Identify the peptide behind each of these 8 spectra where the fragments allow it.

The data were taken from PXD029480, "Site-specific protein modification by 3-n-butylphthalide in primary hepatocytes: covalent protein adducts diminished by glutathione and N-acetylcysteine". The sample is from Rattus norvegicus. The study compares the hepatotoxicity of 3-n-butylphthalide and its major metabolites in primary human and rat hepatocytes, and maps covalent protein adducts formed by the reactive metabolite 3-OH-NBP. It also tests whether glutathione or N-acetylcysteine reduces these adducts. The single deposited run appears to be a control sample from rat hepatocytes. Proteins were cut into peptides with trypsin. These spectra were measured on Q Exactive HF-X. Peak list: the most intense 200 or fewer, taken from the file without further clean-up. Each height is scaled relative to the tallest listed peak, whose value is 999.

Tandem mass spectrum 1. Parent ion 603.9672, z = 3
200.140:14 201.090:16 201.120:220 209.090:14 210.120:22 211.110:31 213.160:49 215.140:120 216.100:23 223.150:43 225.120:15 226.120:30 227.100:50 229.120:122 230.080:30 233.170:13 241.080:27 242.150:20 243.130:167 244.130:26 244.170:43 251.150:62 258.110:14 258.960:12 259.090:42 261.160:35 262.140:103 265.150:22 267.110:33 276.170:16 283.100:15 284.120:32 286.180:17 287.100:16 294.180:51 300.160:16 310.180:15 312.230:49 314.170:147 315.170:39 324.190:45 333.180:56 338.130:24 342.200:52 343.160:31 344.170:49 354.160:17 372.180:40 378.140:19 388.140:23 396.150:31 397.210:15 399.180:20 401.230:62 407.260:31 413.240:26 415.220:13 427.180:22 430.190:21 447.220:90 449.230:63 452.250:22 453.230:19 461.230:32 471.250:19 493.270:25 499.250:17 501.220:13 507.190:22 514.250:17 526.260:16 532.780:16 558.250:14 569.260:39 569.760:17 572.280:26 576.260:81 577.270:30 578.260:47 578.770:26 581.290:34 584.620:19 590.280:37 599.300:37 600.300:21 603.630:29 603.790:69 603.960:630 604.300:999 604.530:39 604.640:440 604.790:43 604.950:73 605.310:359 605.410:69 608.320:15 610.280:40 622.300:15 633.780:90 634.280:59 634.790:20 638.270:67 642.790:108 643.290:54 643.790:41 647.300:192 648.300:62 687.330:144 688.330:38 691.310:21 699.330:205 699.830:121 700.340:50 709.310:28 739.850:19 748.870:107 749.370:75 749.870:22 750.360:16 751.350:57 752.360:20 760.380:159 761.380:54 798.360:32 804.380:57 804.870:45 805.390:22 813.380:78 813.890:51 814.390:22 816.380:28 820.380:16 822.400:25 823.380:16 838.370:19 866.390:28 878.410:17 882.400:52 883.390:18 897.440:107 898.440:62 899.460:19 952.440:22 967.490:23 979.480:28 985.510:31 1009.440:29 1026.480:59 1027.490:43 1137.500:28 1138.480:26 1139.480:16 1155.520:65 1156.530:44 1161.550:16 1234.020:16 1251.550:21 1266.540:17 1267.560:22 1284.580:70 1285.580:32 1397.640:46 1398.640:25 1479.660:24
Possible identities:
- ALEVLEEEHLAENADK (high)
Modified residues: none | Theoretical neutral mass: 1808.8792 Da | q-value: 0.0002 | Residues whose order the peaks leave open: A1-L2, D15-K16
Matched peaks:
213.160	VL internal
229.120	EV internal
241.080	EE-H2O internal
244.130	y2-H2O
251.150	HL internal
259.090	EE internal
262.140	y2
267.110	EH internal
286.180	a3
314.170	b3
315.170	b3 iso1
324.190	LEV-H2O internal
333.180	y3
342.200	LEV internal
372.180	y7-NH3^2
378.140	EEH-H2O internal
396.150	EEH internal
413.240	b4
430.190	y4-NH3
447.220	y4
449.230	y8^2
501.220	LEEE internal
558.250	y5-H2O
569.260	y10-H2O^2
569.760	y10-H2O^2 iso1
576.260	y5
578.260	y10^2
633.780	y11-H2O^2
634.280	y11-H2O^2 iso1
642.790	y11^2
643.290	y11^2 iso1
643.790	y11^2 iso2
647.300	y6
648.300	y6 iso1
699.330	y12^2
699.830	y12^2 iso1
739.850	y13-H2O^2
748.870	y13^2
749.370	y13^2 iso1
749.870	y13^2 iso2
760.380	y7
761.380	y7 iso1
804.380	y14-H2O^2
804.870	y14-NH3^2
813.380	y14^2
823.380	b15-H2O^2
897.440	y8
898.440	y8 iso1
1009.440	y9-NH3
1026.480	y9
1027.490	y9 iso1
1137.500	y10-H2O
1138.480	y10-NH3
1139.480	y10-NH3 iso1
1155.520	y10
1156.530	y10 iso1
1266.540	y11-H2O
1267.560	y11-NH3
1284.580	y11
1285.580	y11 iso1
1397.640	y12
1398.640	y12 iso1

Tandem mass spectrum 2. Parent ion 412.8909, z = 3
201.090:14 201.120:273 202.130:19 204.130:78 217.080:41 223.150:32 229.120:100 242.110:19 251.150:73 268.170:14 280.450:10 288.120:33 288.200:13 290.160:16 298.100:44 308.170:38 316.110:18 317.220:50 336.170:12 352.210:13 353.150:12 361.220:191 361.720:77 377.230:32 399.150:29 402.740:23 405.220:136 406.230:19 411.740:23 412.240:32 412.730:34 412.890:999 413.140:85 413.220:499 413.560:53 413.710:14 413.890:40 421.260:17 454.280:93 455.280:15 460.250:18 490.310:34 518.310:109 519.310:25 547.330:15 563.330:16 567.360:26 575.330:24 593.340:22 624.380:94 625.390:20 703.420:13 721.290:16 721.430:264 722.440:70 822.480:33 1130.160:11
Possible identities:
- VEADTPGIHIGK (high)
Modified residues: none | Theoretical neutral mass: 1235.6510 Da | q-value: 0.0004 | Residues whose order the peaks leave open: V1-E2, A3-D4, G11-K12
Matched peaks:
201.120	a2
204.130	y2
217.080	DT internal
229.120	b2
251.150	IH internal
288.120	ADT internal
308.170	GIH internal
317.220	y3
361.220	y7^2
361.720	y7^2 iso1
402.740	y8-H2O^2
405.220	PGIH internal
412.890	precursor^3
454.280	y4
455.280	y4 iso1
460.250	y9-H2O^2
518.310	PGIHI internal
519.310	PGIHI internal iso1
567.360	y5
575.330	PGIHIG internal
624.380	y6
721.430	y7
722.440	y7 iso1
822.480	y8

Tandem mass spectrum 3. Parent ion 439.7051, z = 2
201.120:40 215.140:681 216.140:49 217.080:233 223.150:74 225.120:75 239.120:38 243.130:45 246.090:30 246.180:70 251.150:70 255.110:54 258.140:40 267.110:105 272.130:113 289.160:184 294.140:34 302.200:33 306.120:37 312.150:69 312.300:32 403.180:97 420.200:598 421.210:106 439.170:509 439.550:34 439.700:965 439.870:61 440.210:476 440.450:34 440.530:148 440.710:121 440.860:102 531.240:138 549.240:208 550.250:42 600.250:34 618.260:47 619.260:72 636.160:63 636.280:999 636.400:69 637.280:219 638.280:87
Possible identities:
- EISEMNR (high)
Modified residues: none | Theoretical neutral mass: 877.3964 Da | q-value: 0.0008 | Residues whose order the peaks leave open: E1-I2, N6-R7
Matched peaks:
201.120	IS internal
215.140	a2
217.080	SE internal
225.120	b2-H2O
243.130	b2
246.090	MN internal
272.130	y2-NH3
289.160	y2
312.150	b3-H2O
403.180	y3-NH3
420.200	y3
439.700	precursor^2
531.240	y4-H2O
549.240	y4
618.260	y5-H2O
636.280	y5
637.280	y5 iso1
638.280	y5 iso2

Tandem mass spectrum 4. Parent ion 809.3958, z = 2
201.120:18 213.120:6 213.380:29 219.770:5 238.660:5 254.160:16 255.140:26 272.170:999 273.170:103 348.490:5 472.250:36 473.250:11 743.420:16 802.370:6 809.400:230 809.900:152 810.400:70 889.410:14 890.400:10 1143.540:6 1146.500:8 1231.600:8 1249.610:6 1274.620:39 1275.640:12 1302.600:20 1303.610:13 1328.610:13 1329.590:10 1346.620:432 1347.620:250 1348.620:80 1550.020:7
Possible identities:
- TVAGESGSADTVRDPR (low)
Matched peaks:
201.120	b2
254.160	y2-H2O
272.170	y2
472.250	DTVR internal
473.250	DTVR internal iso1
743.420	y6
809.400	precursor^2
809.900	precursor^2 iso1
810.400	precursor^2 iso2
1143.540	y11-NH3
1231.600	b13
1328.610	b14-H2O
1329.590	b14-NH3
1346.620	b14
1347.620	b14 iso1
1348.620	b14 iso2

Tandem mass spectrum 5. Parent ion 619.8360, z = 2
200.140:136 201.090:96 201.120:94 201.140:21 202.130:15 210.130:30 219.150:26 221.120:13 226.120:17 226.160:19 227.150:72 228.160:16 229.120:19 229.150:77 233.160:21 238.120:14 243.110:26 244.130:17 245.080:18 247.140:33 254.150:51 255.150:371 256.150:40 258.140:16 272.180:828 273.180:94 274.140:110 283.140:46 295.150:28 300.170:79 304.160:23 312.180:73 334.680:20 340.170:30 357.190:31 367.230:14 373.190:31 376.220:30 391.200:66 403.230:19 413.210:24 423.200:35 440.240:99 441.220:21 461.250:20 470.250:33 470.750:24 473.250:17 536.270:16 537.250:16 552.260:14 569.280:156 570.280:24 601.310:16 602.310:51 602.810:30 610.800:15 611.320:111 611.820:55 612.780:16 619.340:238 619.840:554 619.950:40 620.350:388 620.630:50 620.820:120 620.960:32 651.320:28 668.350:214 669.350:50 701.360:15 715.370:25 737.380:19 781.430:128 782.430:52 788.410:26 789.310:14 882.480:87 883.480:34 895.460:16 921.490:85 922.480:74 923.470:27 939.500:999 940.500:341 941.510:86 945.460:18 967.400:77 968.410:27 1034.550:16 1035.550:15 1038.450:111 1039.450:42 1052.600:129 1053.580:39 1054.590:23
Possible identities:
- WIGTLVEQHR (high)
Modified residues: none | Theoretical neutral mass: 1237.6568 Da | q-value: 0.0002 | Residues whose order the peaks leave open: H9-R10
Matched peaks:
229.120	VE internal
272.180	a2
295.150	y2-NH3
300.170	b2
312.180	y2
334.680	y5^2
357.190	b3
440.240	y3
461.250	y8-H2O^2
470.250	y8^2
470.750	y8^2 iso1
552.260	y4-NH3
569.280	y4
570.280	y4 iso1
611.320	precursor-NH3^2
611.820	precursor-NH3^2 iso1
619.840	precursor^2
651.320	y5-NH3
668.350	y5
669.350	y5 iso1
781.430	y6
782.430	y6 iso1
882.480	y7
883.480	y7 iso1
921.490	y8-H2O
922.480	y8-NH3
939.500	y8
940.500	y8 iso1
941.510	y8 iso2
1052.600	y9

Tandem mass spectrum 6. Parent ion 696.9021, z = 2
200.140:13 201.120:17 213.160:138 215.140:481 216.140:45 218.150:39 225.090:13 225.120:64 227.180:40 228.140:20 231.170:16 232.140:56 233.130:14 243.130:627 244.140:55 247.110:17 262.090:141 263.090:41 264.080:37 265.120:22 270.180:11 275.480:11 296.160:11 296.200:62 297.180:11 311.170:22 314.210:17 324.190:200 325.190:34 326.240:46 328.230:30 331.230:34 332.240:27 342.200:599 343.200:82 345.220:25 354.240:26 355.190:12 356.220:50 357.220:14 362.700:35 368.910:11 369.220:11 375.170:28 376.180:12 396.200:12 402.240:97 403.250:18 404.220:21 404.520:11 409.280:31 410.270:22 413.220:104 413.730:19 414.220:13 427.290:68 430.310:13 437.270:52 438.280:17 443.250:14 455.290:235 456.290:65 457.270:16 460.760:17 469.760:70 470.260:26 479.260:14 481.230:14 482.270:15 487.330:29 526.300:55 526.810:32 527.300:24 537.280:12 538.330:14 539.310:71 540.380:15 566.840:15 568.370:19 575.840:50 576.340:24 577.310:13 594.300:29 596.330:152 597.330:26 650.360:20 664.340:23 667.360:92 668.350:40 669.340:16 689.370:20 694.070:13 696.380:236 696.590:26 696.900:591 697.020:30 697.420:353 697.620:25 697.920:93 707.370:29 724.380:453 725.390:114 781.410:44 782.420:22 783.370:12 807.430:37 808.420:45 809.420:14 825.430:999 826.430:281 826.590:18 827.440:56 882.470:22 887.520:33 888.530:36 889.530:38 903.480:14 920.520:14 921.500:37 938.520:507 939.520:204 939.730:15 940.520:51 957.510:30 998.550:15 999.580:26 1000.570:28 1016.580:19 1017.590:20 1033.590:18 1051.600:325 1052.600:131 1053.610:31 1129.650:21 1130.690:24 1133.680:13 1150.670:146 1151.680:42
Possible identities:
- EIVLITGAGHGIGR (high)
Modified residues: none | Theoretical neutral mass: 1391.7885 Da | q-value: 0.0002 | Residues whose order the peaks leave open: E1-I2, G13-R14
Matched peaks:
213.160	IV internal
215.140	a2
225.120	b2-H2O
232.140	y2
243.130	b2
314.210	a3
324.190	b3-H2O
325.190	b3-H2O iso1
342.200	b3
343.200	ITGA internal
345.220	y3
362.700	y8^2
402.240	y4
404.220	y9-H2O^2
413.220	y9^2
427.290	a4
437.270	b4-H2O
455.290	b4
456.290	b4 iso1
460.760	y10-H2O^2
469.760	y10^2
470.260	y10^2 iso1
526.300	y11^2
539.310	y5
566.840	y12-H2O^2
568.370	b5
575.840	y12^2
576.340	y12^2 iso1
596.330	y6
597.330	y6 iso1
667.360	y7
696.900	precursor^2
707.370	y8-NH3
724.380	y8
725.390	y8 iso1
807.430	y9-H2O
808.420	y9-NH3
809.420	y9-NH3 iso1
825.430	y9
826.430	y9 iso1
827.440	y9 iso2
920.520	y10-H2O
921.500	y10-NH3
938.520	y10
939.520	y10 iso1
940.520	y10 iso2
1033.590	y11-H2O
1051.600	y11
1052.600	y11 iso1
1053.610	y11 iso2
1150.670	y12
1151.680	y12 iso1

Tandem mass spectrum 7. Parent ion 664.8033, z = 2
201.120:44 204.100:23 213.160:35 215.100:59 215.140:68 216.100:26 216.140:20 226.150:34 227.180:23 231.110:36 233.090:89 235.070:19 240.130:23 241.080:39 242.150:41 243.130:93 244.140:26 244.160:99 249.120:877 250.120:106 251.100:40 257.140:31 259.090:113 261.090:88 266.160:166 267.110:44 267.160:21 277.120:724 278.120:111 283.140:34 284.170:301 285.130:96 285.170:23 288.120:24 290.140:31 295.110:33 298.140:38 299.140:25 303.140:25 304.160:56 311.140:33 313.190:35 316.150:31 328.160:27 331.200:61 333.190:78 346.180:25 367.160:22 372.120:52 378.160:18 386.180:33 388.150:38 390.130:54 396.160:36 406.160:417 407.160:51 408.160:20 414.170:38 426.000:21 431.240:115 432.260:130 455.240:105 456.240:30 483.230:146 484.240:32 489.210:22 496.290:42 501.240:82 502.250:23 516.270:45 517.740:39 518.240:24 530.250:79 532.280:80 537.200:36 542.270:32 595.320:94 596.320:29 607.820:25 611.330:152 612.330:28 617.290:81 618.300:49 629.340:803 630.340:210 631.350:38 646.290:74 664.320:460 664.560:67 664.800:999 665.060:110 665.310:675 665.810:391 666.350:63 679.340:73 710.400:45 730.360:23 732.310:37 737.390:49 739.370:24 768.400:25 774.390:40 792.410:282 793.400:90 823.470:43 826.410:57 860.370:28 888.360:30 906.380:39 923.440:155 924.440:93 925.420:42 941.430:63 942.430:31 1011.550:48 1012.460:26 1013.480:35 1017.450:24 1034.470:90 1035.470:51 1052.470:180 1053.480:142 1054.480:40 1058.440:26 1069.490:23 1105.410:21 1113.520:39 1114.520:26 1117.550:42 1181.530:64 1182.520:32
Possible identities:
- FEEMYPTFHK (high)
Modified residues: none | Theoretical neutral mass: 1327.5907 Da | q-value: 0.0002 | Residues whose order the peaks leave open: H9-K10
Matched peaks:
241.080	EE-H2O internal
249.120	a2
259.090	EE internal
261.090	EM internal
266.160	y2-H2O
277.120	b2
284.170	y2
295.110	MY internal
372.120	EEM-H2O internal
378.160	a3
386.180	TFH internal
388.150	b3-H2O
390.130	EEM internal
406.160	b3
407.160	b3 iso1
408.160	b3 iso2
431.240	y3
517.740	y8-H2O^2
518.240	y8-H2O^2 iso1
532.280	y4
537.200	b4
611.330	y5-H2O
612.330	y5-H2O iso1
629.340	y5
630.340	y5 iso1
664.800	precursor^2
774.390	y6-H2O
792.410	y6
923.440	y7
924.440	y7 iso1
1034.470	y8-H2O
1035.470	y8-H2O iso1
1052.470	y8
1053.480	y8 iso1
1054.480	y8 iso2
1181.530	y9

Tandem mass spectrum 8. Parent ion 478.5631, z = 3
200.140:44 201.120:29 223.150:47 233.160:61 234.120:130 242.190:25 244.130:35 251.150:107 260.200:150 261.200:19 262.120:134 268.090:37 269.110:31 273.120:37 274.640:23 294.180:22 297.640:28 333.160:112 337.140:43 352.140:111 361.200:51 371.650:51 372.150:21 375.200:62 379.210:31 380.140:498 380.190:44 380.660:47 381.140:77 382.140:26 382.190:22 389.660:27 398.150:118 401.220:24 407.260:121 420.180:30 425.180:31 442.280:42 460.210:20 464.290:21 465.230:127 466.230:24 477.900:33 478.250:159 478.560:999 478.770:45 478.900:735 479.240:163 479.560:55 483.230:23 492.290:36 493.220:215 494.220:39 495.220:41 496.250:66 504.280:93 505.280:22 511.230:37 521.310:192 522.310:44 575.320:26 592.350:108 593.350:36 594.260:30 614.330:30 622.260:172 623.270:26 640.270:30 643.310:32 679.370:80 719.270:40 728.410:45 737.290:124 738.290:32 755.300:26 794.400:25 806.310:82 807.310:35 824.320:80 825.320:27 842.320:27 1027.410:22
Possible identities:
- EMHLEDSANFIK (high)
Modified residues: none | Theoretical neutral mass: 1432.6657 Da | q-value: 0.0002 | Residues whose order the peaks leave open: E1-H3, I11-K12
Matched peaks:
251.150	HL internal
260.200	y2
273.120	SAN internal
375.200	NFI internal
380.140	b3-H2O
380.190	HLE internal
381.140	b3-H2O iso1
382.140	b3-H2O iso2
382.190	MHL internal
398.150	b3
407.260	y3
478.560	precursor^3
493.220	b4-H2O
494.220	b4-H2O iso1
495.220	HLED internal
504.280	y4-NH3
505.280	y4-NH3 iso1
511.230	b4
521.310	y4
522.310	y4 iso1
575.320	y5-NH3
592.350	y5
593.350	y5 iso1
622.260	b5-H2O
640.270	b5
679.370	y6
737.290	b6-H2O
738.290	b6-H2O iso1
755.300	b6
794.400	y7
824.320	b7-H2O
825.320	b7-H2O iso1
842.320	b7
1027.410	b9